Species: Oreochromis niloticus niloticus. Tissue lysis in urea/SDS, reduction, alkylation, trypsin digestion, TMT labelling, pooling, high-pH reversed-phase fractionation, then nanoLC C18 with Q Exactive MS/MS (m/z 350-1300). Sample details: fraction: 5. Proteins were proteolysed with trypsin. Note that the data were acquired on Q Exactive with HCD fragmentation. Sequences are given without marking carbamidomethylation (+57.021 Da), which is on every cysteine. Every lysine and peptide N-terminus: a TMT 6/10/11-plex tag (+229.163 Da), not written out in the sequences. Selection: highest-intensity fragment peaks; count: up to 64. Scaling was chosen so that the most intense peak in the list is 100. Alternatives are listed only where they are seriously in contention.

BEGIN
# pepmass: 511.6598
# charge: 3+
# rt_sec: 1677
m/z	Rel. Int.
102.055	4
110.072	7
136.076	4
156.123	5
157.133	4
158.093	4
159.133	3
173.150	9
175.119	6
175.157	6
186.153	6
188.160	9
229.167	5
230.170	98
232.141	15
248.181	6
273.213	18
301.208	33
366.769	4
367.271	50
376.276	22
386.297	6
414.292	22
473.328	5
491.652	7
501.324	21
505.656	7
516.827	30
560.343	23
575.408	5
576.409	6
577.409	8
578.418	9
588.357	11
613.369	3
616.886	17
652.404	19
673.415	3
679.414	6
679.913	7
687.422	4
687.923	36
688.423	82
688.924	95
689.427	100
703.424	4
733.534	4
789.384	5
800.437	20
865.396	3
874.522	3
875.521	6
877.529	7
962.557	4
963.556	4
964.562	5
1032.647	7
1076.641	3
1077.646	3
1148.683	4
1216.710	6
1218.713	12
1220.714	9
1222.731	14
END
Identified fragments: y1 +K = 376.276, y2 +K = 733.534, y2^2 = 367.271, y5 +PSD = 1032.647, y5^2 = 516.827, y6^2 +S = 560.343, y7^2 +L = 616.886, b1 +A = 301.208, b2 +L = 414.292, b3 +S = 501.324, b6 +PSD = 800.437, a1 = 273.213, a2 = 386.297, a3 = 473.328, parent-H2O^3 = 505.656, whole tag = 230.170
Leading candidate: ALSPSDKK (firm, 99%)
Formula: C60[13C]12H124N13[15N]3O19; Monoisotopic mass: 1531.9542 Da; Precursor error: +2.2 ppm; Intensity explained: 39%; Species: Oreochromis niloticus